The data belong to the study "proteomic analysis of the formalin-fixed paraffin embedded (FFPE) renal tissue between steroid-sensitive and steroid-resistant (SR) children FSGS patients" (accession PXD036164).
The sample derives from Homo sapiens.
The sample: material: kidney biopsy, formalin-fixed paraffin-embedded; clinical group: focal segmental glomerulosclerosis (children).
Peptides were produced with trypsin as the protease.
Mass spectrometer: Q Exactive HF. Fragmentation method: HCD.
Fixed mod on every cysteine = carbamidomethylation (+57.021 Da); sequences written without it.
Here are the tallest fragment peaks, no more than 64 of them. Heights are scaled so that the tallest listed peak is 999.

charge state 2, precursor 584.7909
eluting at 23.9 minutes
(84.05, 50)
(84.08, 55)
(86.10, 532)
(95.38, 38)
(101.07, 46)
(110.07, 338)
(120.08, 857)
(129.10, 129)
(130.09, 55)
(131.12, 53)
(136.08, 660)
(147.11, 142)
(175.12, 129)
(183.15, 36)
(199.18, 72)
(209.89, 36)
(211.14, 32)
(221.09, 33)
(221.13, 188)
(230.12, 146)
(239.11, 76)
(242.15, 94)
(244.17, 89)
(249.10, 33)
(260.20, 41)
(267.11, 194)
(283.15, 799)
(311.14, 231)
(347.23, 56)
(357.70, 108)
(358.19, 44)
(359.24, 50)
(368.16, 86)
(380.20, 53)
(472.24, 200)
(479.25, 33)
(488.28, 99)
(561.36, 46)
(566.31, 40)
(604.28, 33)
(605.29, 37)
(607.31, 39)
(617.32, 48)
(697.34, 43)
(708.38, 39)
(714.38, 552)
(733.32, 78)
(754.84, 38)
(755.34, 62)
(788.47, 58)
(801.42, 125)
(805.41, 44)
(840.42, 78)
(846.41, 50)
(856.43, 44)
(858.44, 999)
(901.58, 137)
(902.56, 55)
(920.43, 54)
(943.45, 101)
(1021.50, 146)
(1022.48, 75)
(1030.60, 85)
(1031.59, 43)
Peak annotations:
- y8, 858.44
- imm F, 120.08
- a2, 283.15
- imm Y, 136.08
- y6, 714.38
- imm L/I, 86.10
- b2, 311.14
- y9, 1021.50
- y1, 175.12
- y7, 801.42
- y6++, 357.70
- y4, 488.28
- b3, 368.16
- y8-H2O, 840.42
- y3, 359.24
- imm E-H2O, 84.05
- y5, 617.32
- y6-NH3, 697.34
Plausible peptides:
  FYGSPEELAR [near certain]
Elemental formula: C53H77N13O17 | Monoisotopic mass: 1167.5560 Da | Precursor error: +9.6 ppm | Intensity explained: 62% | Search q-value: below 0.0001 | Measured neutral mass: 1167.567 Da | Order not shown by the fragments: L8-A9